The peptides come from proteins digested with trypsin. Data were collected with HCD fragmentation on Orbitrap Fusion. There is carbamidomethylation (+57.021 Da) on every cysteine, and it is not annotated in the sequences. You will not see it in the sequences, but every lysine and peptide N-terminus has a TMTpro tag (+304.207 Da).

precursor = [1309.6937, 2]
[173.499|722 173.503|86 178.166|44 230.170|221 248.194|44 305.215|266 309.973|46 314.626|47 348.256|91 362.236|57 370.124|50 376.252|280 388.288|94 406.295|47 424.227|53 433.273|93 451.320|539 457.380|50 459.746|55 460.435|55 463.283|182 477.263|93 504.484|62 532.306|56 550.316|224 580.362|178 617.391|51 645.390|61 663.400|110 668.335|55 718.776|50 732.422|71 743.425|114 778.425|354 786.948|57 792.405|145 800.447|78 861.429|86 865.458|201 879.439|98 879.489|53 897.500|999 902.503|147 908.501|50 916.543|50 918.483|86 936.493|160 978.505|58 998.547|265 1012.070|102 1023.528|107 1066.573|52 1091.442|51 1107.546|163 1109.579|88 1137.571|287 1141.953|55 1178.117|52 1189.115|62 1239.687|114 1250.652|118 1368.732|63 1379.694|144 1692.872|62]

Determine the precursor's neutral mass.
The neutral mass is 2617.373 Da, from (m/z − 1.00728) × 2.

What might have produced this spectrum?
#1 ASSIDSASNIELQTPGYEK, probability 99%

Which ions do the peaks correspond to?
305.215 whole tag | 348.256 a1 | 376.252 b1 | 451.320 y1 | 463.283 b2 | 532.306 b3-H2O | 550.316 b3 | 580.362 y2 | 645.390 b4-H2O | 663.400 b4 | 743.425 y3 | 778.425 b5 | 800.447 y4 | 865.458 b6 | 879.489 y5-H2O | 897.500 y5 | 908.501 a7 | 918.483 b7-H2O | 936.493 b7 | 978.505 y15^2+ | 998.547 y6 | 1023.528 b8 | 1109.579 y7-NH3 | 1137.571 b9 | 1239.687 y8 | 1250.652 b10 | 1368.732 y9 | 1379.694 b11

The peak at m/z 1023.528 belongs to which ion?
At m/z 1023.528 the ion is b8, which denotes the first 8 residues (ASSIDSAS), charge 1+.

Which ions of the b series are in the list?
b1, b2, b3, b4, b5, b6, b7, b8, b9, b10 and b11.

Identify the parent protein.
Lipopolysaccharide-responsive and beige-like anchor protein (Lrba, A0A0G2JYR4), residues 998 to 1016.